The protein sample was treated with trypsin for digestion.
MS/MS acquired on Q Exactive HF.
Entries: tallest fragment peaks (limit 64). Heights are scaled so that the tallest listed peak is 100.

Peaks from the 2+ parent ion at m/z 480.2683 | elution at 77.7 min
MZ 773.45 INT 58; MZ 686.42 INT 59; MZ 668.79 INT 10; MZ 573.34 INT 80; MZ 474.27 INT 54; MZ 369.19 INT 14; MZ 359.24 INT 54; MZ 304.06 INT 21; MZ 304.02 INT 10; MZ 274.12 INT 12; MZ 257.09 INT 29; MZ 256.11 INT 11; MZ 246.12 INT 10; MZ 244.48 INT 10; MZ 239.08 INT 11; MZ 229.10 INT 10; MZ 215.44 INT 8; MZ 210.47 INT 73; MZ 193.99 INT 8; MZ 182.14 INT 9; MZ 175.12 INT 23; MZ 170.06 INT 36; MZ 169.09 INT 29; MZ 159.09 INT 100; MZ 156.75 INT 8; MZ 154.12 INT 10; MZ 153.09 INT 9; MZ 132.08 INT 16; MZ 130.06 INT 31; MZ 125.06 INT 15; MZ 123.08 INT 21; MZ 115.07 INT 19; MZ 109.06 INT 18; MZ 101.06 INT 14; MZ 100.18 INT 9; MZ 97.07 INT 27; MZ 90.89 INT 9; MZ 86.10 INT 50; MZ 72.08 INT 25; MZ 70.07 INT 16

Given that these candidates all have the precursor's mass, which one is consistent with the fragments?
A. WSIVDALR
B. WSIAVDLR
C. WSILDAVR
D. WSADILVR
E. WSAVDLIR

A, peptide WSIVDALR. b and y ions that find a matching peak: 7 for A, 5 for B, 5 for C, 4 for D and 4 for E.

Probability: 0.99
Assigned peaks: {"159.09": "imm. W", "573.34": "y5", "686.42": "y6", "773.45": "y7", "474.27": "y4", "359.24": "y3", "86.10": "imm. L/I", "72.08": "imm. V", "175.12": "y1", "369.19": "b3-H2O", "274.12": "b2", "256.11": "b2-H2O", "246.12": "a2"}